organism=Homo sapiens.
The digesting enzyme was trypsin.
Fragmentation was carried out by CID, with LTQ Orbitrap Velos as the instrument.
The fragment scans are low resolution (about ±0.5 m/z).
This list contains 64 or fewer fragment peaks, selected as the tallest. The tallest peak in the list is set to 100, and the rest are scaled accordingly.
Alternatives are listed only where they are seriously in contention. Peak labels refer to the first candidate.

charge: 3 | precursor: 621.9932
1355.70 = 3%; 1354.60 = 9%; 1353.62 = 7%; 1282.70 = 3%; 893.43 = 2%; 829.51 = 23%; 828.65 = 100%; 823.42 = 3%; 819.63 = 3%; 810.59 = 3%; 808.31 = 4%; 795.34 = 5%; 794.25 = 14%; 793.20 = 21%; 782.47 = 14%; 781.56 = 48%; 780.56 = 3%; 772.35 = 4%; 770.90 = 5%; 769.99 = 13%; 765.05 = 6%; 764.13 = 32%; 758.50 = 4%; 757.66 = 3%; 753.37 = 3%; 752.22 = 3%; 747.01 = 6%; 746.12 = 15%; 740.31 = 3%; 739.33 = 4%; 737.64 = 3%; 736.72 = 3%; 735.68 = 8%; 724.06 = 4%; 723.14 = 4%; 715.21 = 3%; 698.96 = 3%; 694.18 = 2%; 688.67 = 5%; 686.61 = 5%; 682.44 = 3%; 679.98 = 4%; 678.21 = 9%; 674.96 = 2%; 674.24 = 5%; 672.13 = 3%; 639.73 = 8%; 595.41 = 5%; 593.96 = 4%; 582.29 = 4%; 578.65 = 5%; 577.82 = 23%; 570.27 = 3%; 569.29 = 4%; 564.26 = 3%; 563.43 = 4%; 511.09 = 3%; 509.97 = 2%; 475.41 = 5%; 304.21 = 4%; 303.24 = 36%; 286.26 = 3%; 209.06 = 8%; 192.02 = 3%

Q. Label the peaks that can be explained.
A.
* 303.24 = y2
* 1354.60 = y12
* 678.21 = y12^2
* 735.68 = y13^2
* 793.20 = y14^2
* 828.65 = y15^2
* 209.06 = b2
* 752.22 = b7
* 823.42 = b8
* 582.29 = b11^2
* 781.56 = b15^2
* 1355.70 = y12 M+1

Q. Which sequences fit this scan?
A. AHADDELAALRALVDQR (confident, 99%)

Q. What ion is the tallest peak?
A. The peak at m/z 828.65 belongs to y15^2, i.e. the last 15 residues (ADDELAALRALVDQR), charge 2+.

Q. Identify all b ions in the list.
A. b2, b7, b8, b11 and b15.

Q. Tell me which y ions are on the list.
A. y2, y12, y13, y14 and y15.

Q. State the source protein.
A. Nestin (NES, P48681), residues 54 to 70.